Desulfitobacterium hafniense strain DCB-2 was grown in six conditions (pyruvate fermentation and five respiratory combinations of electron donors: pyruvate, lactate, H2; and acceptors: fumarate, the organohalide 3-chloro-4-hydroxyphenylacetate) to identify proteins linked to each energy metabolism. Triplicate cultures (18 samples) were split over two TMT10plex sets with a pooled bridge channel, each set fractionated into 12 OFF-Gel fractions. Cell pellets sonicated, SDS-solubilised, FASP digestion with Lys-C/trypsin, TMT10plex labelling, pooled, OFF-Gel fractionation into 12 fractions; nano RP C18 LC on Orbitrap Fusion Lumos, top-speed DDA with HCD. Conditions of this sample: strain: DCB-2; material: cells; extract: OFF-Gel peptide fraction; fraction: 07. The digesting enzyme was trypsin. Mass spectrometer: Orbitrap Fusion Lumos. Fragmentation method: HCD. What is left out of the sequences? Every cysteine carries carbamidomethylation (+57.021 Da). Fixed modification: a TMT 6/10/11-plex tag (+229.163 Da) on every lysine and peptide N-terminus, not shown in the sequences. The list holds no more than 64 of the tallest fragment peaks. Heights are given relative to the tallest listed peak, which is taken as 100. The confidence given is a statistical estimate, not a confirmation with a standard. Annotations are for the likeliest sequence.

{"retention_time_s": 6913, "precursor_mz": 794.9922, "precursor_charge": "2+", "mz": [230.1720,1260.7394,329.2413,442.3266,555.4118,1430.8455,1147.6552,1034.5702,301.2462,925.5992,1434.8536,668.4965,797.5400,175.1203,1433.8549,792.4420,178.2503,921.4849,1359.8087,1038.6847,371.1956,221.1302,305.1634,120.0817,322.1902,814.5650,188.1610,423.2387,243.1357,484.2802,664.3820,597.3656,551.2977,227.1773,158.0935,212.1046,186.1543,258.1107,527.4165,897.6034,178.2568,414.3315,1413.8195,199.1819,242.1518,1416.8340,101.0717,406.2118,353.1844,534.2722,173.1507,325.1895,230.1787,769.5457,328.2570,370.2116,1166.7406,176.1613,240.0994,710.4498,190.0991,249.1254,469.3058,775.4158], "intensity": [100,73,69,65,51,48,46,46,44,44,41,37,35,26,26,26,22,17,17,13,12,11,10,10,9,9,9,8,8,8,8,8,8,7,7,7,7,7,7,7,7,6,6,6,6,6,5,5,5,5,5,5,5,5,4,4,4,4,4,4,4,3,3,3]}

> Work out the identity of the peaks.
101.0717: imm Q; 120.0817: imm F; 158.0935: y1-NH3; 175.1203: y1; 199.1819: int LI-CO; 221.1302: int TF-CO; 227.1773: int LI; 230.1720: tag ion; 240.0994: int EQ-H2O; 242.1518: int QI; 243.1357: int LE; 249.1254: int TF; 258.1107: int EQ; 301.2462: a1; 305.1634: y2-NH3; 322.1902: y2; 329.2413: b1; 353.1844: int LEQ-H2O; 370.2116: int QIQ; 371.1956: int LEQ; 406.2118: y3-NH3; 414.3315: a2; 423.2387: y3; 442.3266: b2; 469.3058: int LILE; 484.2802: int ILEQ; 527.4165: a3; 534.2722: y4-NH3; 551.2977: y4; 555.4118: b3; 664.3820: y5; 668.4965: b4; 769.5457: a5; 775.4158: y6-NH3; 792.4420: y6; 797.5400: b5; 897.6034: a6; 921.4849: y7; 925.5992: b6; 1034.5702: y8; 1038.6847: b7; 1147.6552: y9; 1166.7406: b8; 1260.7394: y10

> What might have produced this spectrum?
VLILEQIQTFR
Assignment confidence: confident